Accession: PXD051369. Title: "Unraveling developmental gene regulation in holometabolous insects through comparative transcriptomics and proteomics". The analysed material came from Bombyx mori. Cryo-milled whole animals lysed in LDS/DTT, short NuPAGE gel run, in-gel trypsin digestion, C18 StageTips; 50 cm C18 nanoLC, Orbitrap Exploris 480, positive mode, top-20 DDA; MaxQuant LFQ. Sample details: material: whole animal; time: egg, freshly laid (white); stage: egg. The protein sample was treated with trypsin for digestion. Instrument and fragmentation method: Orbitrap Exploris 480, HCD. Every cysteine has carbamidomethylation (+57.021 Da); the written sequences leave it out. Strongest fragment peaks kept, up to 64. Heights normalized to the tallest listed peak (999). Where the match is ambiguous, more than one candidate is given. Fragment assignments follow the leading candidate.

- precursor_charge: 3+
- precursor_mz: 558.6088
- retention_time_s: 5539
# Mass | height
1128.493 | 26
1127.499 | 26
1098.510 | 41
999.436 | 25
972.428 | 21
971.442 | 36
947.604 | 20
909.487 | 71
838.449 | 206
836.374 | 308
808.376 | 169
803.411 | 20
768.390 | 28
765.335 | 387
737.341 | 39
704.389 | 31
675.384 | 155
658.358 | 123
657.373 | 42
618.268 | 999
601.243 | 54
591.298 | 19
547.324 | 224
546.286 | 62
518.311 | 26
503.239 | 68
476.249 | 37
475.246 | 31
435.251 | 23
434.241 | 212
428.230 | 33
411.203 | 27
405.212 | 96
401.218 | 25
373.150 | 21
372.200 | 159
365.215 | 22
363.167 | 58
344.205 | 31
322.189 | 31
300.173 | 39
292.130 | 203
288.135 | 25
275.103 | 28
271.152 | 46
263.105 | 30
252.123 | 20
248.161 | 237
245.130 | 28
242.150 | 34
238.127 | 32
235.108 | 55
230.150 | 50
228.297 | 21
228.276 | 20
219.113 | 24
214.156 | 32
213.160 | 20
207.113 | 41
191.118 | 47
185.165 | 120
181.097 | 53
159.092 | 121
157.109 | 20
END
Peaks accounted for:
m/z 159.092: immonium W
m/z 191.118: internal FA-CO
m/z 207.113: internal AY-CO
m/z 214.156: internal QL-CO
m/z 219.113: internal FA
m/z 230.150: y2-H2O
m/z 235.108: internal AY
m/z 242.150: internal QL
m/z 248.161: y2
m/z 252.123: b4 2+
m/z 263.105: internal DF
m/z 271.152: b2
m/z 288.135: internal WT
m/z 292.130: internal YQ
m/z 300.173: internal LW
m/z 344.205: a3
m/z 363.167: internal AYQ
m/z 372.200: b3
m/z 401.218: internal LWT
m/z 405.212: internal YQL
m/z 428.230: internal QLW
m/z 434.241: y3
m/z 475.246: a4
m/z 476.249: internal AYQL
m/z 503.239: b4
m/z 547.324: y4
m/z 591.298: internal YQLW
m/z 601.243: b5-NH3
m/z 618.268: b5
m/z 657.373: y5-H2O
m/z 658.358: y5-NH3
m/z 675.384: y5
m/z 737.341: a6
m/z 765.335: b6
m/z 808.376: a7
m/z 836.374: b7
m/z 838.449: y6
m/z 909.487: y7
m/z 971.442: a8
m/z 999.436: b8
m/z 1127.499: b9
m/z 1128.493: b9 isotope
Interpretation: RNTMDFAYQLWTK
Reliability: very strong, 99%
Not ruled out: -
Modifications: none
Precursor error: +0.8 ppm
Backbone bonds with an ion: 10 of 12
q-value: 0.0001
Observed mass: 1672.805 Da
Order not fixed by the main ion series: R1-N2, T12-K13